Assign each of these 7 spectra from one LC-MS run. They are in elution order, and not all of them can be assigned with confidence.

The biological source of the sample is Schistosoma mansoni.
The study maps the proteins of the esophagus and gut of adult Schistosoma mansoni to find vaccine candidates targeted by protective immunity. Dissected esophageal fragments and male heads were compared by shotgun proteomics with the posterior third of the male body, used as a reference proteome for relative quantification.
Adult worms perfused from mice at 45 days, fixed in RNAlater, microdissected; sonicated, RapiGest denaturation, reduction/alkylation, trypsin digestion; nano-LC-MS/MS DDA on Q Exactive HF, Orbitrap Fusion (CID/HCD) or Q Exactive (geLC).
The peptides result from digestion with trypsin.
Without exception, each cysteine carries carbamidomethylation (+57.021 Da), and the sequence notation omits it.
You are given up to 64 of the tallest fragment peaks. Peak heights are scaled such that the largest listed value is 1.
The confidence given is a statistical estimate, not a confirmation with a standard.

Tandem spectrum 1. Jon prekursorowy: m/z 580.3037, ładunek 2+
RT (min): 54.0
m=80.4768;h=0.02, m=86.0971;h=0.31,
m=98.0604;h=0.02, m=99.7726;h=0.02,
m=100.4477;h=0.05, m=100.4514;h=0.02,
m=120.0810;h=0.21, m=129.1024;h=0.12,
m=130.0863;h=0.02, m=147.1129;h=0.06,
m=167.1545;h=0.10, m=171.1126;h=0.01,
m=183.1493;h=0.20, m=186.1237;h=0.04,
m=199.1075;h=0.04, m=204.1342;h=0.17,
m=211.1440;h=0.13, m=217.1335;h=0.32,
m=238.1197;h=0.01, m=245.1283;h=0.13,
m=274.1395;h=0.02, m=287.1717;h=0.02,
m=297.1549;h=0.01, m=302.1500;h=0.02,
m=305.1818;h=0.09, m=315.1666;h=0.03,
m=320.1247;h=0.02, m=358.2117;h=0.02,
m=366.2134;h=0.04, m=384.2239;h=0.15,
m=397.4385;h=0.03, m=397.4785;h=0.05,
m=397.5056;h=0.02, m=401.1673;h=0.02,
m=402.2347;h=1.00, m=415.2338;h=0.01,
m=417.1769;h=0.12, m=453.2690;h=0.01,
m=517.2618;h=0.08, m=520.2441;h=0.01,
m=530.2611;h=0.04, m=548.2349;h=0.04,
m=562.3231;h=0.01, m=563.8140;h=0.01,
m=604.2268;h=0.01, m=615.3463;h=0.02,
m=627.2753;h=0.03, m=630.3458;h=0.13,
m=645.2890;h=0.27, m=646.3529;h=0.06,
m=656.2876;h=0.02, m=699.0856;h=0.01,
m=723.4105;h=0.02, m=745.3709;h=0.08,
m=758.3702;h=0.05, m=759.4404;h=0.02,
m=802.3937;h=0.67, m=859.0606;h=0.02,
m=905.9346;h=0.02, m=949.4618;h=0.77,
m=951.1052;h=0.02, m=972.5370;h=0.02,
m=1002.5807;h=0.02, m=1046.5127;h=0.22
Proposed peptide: LPFGDLDPTGK (confidence 99%)
Chemical formula: C53H82N12O17; Stretches of unproven order: none
Fragment assignments: Imm-L/I at 86.0971 | Imm-F at 120.0810 | y1-H2O at 129.1024 | y1-NH3 at 130.0863 | y1 at 147.1129 | PT-CO internal at 171.1126 | a2 at 183.1493 | y2-H2O at 186.1237 | PT internal at 199.1075 | y2 at 204.1342 | b2 at 211.1440 | PF-CO internal at 217.1335 | PF internal at 245.1283 | y3-H2O at 287.1717 | PFG internal at 302.1500 | y3 at 305.1818 | FGD internal at 320.1247 | b3 at 358.2117 | y4-H2O at 384.2239 | GDLD internal at 401.1673 | y4 at 402.2347 | b4 at 415.2338 | PFGD internal at 417.1769 | y5 at 517.2618 | b5 at 530.2611 | y6 at 630.3458 | PFGDLD internal at 645.2890 | y7 at 745.3709 | b7 at 758.3702 | y8 at 802.3937 | y9 at 949.4618 | y10 at 1046.5127

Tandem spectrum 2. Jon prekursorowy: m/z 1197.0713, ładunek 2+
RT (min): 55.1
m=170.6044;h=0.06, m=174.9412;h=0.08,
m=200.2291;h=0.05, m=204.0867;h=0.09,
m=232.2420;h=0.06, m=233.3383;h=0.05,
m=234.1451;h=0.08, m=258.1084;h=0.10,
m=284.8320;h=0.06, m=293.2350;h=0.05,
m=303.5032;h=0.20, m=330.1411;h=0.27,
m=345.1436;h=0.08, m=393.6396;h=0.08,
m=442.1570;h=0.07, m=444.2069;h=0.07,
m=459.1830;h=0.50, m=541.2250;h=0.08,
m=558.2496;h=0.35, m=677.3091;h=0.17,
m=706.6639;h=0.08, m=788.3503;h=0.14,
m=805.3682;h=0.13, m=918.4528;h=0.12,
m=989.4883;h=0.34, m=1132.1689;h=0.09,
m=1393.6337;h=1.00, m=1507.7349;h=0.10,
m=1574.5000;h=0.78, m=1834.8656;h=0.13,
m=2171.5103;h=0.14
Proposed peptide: NSQEVLDTISTTDALQNEAESK (confidence 90%)
Chemical formula: C97H161N27O43; Stretches of unproven order: N1-Q3, L6-I9, S10-D13, N17-E20, S21-K22
Fragment assignments: y2 at 234.1451 | QE internal at 258.1084 | b3 at 330.1411 | b4-NH3 at 442.1570 | SQEV internal at 444.2069 | b4 at 459.1830 | b5-NH3 at 541.2250 | b5 at 558.2496 | y6 at 677.3091 | y7 at 805.3682 | y8 at 918.4528 | y9 at 989.4883 | y13 at 1393.6337

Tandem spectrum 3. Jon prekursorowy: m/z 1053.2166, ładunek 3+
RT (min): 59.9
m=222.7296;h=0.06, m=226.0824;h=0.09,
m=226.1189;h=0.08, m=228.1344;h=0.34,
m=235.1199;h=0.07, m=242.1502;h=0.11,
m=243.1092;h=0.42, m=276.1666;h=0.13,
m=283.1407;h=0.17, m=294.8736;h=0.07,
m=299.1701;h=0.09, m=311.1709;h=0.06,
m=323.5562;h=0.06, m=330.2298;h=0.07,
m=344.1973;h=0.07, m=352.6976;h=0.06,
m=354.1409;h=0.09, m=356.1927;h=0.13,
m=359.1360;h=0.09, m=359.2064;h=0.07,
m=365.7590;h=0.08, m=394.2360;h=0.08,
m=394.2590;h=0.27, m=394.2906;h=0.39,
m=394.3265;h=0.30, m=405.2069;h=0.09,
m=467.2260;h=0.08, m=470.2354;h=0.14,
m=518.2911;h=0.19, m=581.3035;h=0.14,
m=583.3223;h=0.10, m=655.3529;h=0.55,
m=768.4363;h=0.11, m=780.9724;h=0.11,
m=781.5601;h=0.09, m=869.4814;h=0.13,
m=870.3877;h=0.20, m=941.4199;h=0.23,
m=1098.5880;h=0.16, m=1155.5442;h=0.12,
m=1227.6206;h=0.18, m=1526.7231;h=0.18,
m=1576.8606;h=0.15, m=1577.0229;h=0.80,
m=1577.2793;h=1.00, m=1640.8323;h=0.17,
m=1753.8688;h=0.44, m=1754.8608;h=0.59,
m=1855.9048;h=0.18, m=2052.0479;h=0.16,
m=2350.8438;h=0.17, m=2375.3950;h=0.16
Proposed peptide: VQNQLQPNALNAINLNNAETQTLHLETR (confidence 90%)
Chemical formula: C133H221N43O46; Stretches of unproven order: V1-Q2, N3-Q4, Q6-L10, N11-I13, N14-A18, T20-Q21, T27-R28
Fragment assignments: b2 at 228.1344 | y2 at 276.1666 | PNA internal at 283.1407 | NAL internal at 299.1701 | NQL internal at 356.1927 | y3 at 405.2069 | b4 at 470.2354 | y4 at 518.2911 | PNALNA internal at 581.3035 | b5 at 583.3223 | y5 at 655.3529 | y6 at 768.4363 | y7 at 869.4814 | y9 at 1098.5880 | y10 at 1227.6206 | y15 at 1753.8688 | y15 iso1 at 1754.8608 | y18 at 2052.0479

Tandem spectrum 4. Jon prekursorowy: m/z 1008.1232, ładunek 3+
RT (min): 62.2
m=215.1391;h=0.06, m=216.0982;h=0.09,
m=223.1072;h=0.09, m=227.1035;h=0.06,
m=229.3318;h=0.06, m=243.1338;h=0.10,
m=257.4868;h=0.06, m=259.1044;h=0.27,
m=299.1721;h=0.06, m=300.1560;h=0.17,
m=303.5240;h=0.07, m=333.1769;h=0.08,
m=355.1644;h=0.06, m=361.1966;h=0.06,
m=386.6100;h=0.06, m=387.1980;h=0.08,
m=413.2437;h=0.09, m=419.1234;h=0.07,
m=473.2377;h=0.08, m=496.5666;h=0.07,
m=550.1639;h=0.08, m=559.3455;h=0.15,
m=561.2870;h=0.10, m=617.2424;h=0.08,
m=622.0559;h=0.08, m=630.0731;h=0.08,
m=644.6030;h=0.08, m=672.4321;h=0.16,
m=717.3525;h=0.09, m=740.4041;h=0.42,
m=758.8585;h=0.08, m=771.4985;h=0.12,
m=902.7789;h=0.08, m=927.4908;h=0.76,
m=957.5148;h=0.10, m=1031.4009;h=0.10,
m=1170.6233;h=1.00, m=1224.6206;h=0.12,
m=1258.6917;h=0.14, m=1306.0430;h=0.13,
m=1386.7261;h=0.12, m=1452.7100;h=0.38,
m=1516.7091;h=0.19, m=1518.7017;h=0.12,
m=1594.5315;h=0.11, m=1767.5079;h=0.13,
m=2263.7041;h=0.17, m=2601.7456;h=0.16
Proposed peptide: LGELEGVMMCEEKPMDVM(ox)PLSSGVPDR (confidence 35%) / LGELEGVMMCEEKPM(ox)DVMPLSSGVPDR (confidence 25%)
Fragment assignments for the first candidate: b3 at 300.1560 | y3 at 387.1980 | b4 at 413.2437 | CEE internal at 419.1234 | MCEE internal at 550.1639 | y7 at 717.3525 | y14++ at 758.8585 | y9 at 927.4908 | y12-CH4SO at 1224.6206 | y14-CH4SO at 1452.7100 | y14 at 1516.7091

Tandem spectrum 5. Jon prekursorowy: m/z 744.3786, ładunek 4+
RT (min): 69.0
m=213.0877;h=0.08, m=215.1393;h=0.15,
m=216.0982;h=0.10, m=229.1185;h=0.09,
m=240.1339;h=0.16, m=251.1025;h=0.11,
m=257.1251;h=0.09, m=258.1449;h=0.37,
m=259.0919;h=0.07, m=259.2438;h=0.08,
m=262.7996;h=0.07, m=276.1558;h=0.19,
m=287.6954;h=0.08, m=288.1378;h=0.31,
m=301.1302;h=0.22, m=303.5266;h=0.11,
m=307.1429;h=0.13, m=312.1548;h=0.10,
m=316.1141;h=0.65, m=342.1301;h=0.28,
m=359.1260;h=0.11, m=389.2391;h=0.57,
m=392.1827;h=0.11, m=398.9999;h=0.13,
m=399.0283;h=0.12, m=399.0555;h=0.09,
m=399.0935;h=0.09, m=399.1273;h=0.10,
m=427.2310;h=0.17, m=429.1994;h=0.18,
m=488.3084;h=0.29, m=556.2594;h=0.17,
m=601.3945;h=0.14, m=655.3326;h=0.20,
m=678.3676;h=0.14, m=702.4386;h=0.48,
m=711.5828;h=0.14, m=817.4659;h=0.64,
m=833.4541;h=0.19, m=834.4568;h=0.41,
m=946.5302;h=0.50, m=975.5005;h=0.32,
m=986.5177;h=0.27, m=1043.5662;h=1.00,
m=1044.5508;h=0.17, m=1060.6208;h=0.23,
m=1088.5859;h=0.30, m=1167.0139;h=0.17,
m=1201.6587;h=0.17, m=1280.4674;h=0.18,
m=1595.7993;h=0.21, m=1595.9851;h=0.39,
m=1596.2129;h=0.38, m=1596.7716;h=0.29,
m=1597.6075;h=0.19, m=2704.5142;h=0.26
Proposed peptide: AEDIYHKADELLKEEFPEDTLVIEK (confidence 90%)
Chemical formula: C134H208N30O46; Stretches of unproven order: A1-D3, Y5-F16, P17-E18, E24-K25
Fragment assignments: y2-H2O at 258.1449 | y2 at 276.1558 | b3 at 316.1141 | PED internal at 342.1301 | y3 at 389.2391 | DIY internal at 392.1827 | b4 at 429.1994 | y4 at 488.3084 | PEDTL internal at 556.2594 | y5 at 601.3945 | PEDTLV internal at 655.3326 | y6 at 702.4386 | y7 at 817.4659 | y9 at 1043.5662

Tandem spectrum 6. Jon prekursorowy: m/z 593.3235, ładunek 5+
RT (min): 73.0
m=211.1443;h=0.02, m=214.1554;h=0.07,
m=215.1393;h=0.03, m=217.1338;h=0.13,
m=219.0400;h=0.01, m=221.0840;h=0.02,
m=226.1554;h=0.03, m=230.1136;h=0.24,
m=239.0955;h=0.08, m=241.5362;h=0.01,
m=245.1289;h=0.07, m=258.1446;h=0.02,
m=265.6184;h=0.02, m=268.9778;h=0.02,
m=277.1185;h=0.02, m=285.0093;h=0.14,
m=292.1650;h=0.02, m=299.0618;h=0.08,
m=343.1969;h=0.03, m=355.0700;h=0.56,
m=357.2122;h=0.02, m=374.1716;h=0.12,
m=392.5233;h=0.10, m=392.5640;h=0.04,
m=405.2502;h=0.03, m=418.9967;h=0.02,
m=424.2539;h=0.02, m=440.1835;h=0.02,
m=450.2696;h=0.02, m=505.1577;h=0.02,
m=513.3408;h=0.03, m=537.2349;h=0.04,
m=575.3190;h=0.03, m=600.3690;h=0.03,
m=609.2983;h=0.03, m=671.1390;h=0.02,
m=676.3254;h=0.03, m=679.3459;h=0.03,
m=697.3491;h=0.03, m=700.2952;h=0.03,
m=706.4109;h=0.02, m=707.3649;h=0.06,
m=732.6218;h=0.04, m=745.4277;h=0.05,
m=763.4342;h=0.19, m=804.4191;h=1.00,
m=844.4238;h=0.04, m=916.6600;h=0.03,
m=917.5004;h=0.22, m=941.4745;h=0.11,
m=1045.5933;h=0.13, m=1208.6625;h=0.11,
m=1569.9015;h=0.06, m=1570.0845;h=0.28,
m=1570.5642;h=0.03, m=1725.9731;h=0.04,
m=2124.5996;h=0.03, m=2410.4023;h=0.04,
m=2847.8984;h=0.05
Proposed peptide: AVKLTSYLTQLPFEYYKLPFCRPK (confidence 90%)
Chemical formula: C142H216N32O35S; Stretches of unproven order: A1-T5, L8-Y15, F20-K24
Fragment assignments: y2-H2O at 226.1554 | LTQ internal at 343.1969 | PFE internal at 374.1716 | YKL internal at 405.2502 | FEY internal at 440.1835 | b5 at 513.3408 | PFEY internal at 537.2349 | b6 at 600.3690 | PFEYY internal at 700.2952 | y5 at 707.3649 | b7-H2O at 745.4277 | b7 at 763.4342 | y6 at 804.4191 | y7 at 917.5004 | y8 at 1045.5933 | y9 at 1208.6625

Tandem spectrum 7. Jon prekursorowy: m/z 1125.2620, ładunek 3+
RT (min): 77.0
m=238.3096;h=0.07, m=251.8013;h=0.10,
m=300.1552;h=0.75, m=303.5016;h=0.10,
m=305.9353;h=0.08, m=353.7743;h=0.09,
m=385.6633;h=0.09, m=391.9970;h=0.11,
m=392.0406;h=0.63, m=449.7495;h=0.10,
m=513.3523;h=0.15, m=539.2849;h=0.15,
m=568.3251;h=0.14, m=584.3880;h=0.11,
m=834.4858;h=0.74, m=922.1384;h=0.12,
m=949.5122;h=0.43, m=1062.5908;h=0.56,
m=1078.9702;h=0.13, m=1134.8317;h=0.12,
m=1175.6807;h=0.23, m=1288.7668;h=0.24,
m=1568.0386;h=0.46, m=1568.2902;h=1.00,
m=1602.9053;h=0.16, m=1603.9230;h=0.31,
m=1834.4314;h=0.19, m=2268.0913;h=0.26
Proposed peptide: DLAVNDPIVVTGSDM(ox)EVNSLLILDYSAPLKR (confidence 90%)
Chemical formula: C148H245N37O50S; Stretches of unproven order: D1-A3, V4-L20, Y25-S26, P28-R31
Fragment assignments: b3 at 300.1552 | y4 at 513.3523 | y5 at 584.3880 | y7 at 834.4858 | y8 at 949.5122 | y9 at 1062.5908 | y10 at 1175.6807 | y11 at 1288.7668